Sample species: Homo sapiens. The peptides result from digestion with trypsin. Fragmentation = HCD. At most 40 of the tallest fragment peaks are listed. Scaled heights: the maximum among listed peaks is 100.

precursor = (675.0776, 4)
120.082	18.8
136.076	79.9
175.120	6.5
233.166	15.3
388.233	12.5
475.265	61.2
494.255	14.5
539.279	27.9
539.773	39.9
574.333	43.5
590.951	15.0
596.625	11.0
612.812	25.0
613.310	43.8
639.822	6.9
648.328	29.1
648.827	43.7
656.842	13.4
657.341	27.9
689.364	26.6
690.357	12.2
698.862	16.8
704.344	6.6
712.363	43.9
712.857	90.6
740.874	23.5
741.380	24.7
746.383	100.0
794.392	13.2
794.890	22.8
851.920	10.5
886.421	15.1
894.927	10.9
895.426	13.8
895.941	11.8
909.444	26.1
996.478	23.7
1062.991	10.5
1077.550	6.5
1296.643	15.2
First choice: N[+0.9840]GLHRPVSTDFAQYNSYGDVSGGVR (50%); or NGLHRPVSTDFAQ[+0.9840]YNSYGDVSGGVR (20%); or NGLHRPVSTDFAQYNSYGDVSGGVR via the M+1 peak (15%); or NGLHRPVSTDFAQYN[+0.9840]SYGDVSGGVR (10%)
Source protein: Actin-binding LIM protein 1 (ABLIM1, O14639); Organism: Homo sapiens
Peak annotations (top candidate):
746.383 → y8
712.857 → b13 2+
136.076 → Y immonium
475.265 → y5
613.310 → b11 2+
648.827 → b12 2+
574.333 → y6
539.773 → b10 2+
689.364 → y7
909.444 → y9
996.478 → y10
794.890 → b14 2+ isotope
120.082 → F immonium
1296.643 → b12
886.421 → b16-NH3 2+
895.426 → b16 2+ isotope
794.392 → b14 2+
388.233 → y4
894.927 → b16 2+
639.822 → b12-H2O 2+
704.344 → b13-NH3 2+
175.120 → y1